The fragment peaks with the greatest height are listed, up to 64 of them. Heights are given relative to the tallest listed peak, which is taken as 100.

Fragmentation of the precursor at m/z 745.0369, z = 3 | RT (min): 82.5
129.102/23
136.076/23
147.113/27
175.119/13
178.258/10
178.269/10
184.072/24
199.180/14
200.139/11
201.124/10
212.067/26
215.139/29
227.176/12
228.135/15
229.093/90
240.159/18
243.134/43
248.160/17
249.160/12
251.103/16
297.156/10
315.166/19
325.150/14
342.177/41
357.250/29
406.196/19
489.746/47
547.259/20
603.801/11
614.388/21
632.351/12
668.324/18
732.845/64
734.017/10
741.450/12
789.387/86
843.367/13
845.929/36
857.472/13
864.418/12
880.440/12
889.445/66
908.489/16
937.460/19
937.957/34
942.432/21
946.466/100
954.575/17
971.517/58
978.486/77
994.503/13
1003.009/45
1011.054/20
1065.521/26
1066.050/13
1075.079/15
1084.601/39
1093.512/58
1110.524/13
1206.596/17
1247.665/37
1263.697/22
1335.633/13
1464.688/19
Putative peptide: NNLNSLIEEIN(deam)ERSETQTK (almost certain)
Modified residues: deamidation on N11
Molecular formula: C91H153N27O38
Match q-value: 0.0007
Observed mass: 2232.089 Da
Assigned peaks: 129.102 is y1-18 | 147.113 is y1 | 199.180 is LI-28 internal | 200.139 is NL-28 internal | 201.124 is SL internal | 212.067 is b2-17 | 215.139 is IE-28 internal | 227.176 is LI internal | 228.135 is NL internal | 229.093 is b2 | 243.134 is IE internal | 248.160 is y2 | 297.156 is LNS-18 internal | 315.166 is LNS internal | 325.150 is b3-17 | 342.177 is b3 | 489.746 is y8^2 | 547.259 is y9^2 | 603.801 is y10^2 | 668.324 is y11^2 | 732.845 is y12^2 | 789.387 is y13^2 | 845.929 is y14^2 | 889.445 is y15^2 | 937.460 is y16-18^2 | 937.957 is y16-17^2 | 946.466 is y16^2 | 978.486 is y8 | 994.503 is y17-17^2 | 1003.009 is y17^2 | 1093.512 is y9 | 1206.596 is y10 | 1335.633 is y11 | 1464.688 is y12

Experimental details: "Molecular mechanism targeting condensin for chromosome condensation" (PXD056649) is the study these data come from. Sample source (organism): Saccharomyces cerevisiae. Conditions of this sample: material: recombinant full-length Sgo1 with condensin holo-complex; treatment: BS3 crosslinking; extract: gel band, GluC then trypsin digest. The protease used was trypsin. These spectra were measured on Orbitrap Fusion Lumos.